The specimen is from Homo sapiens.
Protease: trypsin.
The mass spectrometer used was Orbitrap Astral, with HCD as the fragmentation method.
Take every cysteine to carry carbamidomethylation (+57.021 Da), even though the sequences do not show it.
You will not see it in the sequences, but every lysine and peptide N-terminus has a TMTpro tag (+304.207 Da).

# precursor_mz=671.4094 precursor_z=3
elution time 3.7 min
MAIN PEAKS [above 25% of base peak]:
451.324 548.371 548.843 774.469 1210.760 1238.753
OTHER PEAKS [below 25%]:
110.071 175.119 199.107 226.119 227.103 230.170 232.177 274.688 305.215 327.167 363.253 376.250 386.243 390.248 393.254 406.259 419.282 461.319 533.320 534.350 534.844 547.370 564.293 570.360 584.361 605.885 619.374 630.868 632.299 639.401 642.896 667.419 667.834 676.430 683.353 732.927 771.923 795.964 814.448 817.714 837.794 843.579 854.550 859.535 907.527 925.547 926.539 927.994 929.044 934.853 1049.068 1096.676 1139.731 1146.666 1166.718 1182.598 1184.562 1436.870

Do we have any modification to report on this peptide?
No, none to report.

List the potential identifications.
1. RPLVTPQAAPEPK - 98%

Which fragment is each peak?
  274.688 y2++
  305.215 tag ion
  327.167 internal-TPQ
  451.324 y1
  461.319 b1
  548.371 y2
  548.843 b7++
  584.361 b8++
  732.927 b11++
  774.469 y4
  854.550 b5-NH3
  1096.676 b7
  1210.760 a9
  1238.753 b9

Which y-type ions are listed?
y1, y2 and y4.

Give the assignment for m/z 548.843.
That peak, m/z 548.843, is b7++: the first 7 residues (RPLVTPQ), charge 2+.

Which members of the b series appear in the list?
b1, b7, b8, b9 and b11.

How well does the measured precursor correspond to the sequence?
Theory gives m/z 671.4098; the error is then -0.6 ppm.